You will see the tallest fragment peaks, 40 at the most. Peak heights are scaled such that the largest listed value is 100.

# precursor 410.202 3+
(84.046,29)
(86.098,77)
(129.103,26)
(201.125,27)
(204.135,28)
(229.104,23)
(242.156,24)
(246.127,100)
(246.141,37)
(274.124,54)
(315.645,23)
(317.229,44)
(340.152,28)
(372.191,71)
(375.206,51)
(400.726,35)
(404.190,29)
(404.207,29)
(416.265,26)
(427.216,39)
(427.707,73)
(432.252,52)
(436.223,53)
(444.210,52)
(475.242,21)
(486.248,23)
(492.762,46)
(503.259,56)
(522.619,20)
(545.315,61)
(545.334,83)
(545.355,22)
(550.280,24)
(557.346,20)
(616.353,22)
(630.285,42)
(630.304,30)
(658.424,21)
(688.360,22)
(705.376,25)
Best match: EDLQLWC[Carbamidomethyl]HK (high, 90%)
Molecular formula: C54H81N15O16S
Matched intensity: 37%
Cleavages seen: 6 of 8
Protein match: Lysocardiolipin acyltransferase 1 (LCLAT1, Q6UWP7)
Residues: 298-306
Taxon: Homo sapiens
Observed mass: 1227.584 Da
Identified fragments: immonium E-H2O (84.046), immonium L/I (86.098), y1-H2O (129.103), y4^2 (315.645), b3-H2O (340.152), y5^2 (372.191), parent-H2O^3 (404.190), y6-NH3^2 (427.707), y6^2 (436.223), y3 (444.210), y7^2 (492.762), y8^2 (550.280), y4 (630.285)

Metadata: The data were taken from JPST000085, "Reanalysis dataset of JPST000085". In terms of species, the sample is from Homo sapiens. Sample conditions: strain: 585A1 induced pluripotent stem cell line; material: cells. The proteins underwent trypsin digestion. MS/MS acquired on TripleTOF 5600.